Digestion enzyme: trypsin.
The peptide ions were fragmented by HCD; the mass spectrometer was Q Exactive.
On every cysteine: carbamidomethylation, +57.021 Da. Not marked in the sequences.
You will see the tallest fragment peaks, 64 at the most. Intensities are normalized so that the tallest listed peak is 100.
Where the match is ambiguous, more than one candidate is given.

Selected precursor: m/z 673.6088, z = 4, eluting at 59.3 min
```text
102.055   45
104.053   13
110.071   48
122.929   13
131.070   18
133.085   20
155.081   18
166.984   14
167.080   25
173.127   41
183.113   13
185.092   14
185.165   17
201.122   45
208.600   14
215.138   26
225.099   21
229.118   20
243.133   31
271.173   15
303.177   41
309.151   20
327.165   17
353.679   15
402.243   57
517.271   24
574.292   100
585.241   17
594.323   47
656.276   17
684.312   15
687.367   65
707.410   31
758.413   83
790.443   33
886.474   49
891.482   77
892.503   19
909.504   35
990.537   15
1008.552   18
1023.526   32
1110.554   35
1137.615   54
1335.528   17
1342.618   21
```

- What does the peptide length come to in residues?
  27 residues in total.

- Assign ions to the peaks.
  303.177 = y3 +AGR, 402.243 = y4 +V, 517.271 = y5 +D, 574.292 = y6 +G, 687.367 = y7 +L, 758.413 = y8 +A, 886.474 = y9 +Q, 1023.526 = y10 +H, 1110.554 = y11 +S, 594.323 = b7, 707.410 = b8 +L, 909.504 = b10 +TT, 1137.615 = b12 +VE, 790.443 = b9-18, 891.482 = b10-18, 155.081 = internal PG, 173.127 = internal TV-28, 183.113 = internal TV-18, 201.122 = internal TV, 215.138 = internal LT, 225.099 = internal SH, 229.118 = internal VE, 243.133 = internal EI, 327.165 = internal PGAT, 102.055 = imm(E), 104.053 = imm(M), 110.071 = imm(H)

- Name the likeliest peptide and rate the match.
  * LPGATPGLTTVEIVTMSHQALGDVAGR, 98%

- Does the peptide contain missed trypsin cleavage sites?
  No missed sites.

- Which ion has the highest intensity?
  The ion y6 accounts for m/z 574.292: the last 6 residues (GDVAGR), charge 1+.

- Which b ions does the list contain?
  b7, b8, b10 and b12.